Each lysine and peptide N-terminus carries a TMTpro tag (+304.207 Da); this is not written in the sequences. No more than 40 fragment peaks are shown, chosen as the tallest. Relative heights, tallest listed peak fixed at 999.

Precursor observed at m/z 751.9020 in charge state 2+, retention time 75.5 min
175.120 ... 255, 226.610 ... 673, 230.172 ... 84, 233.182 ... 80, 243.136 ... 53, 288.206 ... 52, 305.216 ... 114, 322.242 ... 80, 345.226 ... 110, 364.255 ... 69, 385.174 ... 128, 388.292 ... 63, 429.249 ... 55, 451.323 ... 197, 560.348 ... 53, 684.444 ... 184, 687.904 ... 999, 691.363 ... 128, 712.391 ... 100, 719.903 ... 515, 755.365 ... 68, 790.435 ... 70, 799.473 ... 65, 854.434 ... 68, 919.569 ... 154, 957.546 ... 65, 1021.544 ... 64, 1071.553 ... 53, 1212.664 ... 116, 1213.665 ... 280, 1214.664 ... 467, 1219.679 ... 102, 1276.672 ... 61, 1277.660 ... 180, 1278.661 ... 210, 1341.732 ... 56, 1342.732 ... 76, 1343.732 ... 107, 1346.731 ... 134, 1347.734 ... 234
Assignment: SM[Oxidation]TDVLTM[Oxidation]LR (probable, 90%)
Calculated monoisotopic mass: 1501.7805 Da; Mass error: +6.0 ppm; Measured neutral mass: 1501.789 Da; Order not shown by the fragments: S1-D4, L6-M8
Ion assignments: [(175.120, "y1"), (288.206, "y2"), (305.216, "intact tag"), (364.255, "a1"), (684.444, "y6-CH4SO"), (691.363, "b4-CH4SO"), (719.903, "precursor-CH4SO++"), (755.365, "b4"), (854.434, "b5")]

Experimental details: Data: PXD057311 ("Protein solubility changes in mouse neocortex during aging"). This sample is of Mus musculus origin. Sample details: run type: fraction series; material: neocortex; fraction: basic pH fraction 64. The protein sample was treated with trypsin for digestion. Data were collected with HCD fragmentation on Orbitrap Exploris 480.